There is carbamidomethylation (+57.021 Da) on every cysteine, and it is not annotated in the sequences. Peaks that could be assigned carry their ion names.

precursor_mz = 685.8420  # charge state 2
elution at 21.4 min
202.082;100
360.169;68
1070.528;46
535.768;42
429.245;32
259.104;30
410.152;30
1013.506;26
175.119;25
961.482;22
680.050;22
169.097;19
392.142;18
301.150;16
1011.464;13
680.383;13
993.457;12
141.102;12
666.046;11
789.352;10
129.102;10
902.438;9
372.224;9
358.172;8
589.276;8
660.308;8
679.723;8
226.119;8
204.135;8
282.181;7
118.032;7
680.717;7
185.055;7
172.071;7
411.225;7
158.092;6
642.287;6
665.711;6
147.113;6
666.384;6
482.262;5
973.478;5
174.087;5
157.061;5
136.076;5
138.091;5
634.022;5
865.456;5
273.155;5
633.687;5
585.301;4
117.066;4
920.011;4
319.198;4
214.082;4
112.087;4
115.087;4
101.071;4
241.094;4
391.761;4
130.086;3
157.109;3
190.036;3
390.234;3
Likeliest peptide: not identified
Measured neutral mass: 1369.669 Da

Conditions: Sample details: method: data-dependent acquisition. The sample was digested using trypsin. Tandem mass spectra were obtained by HCD.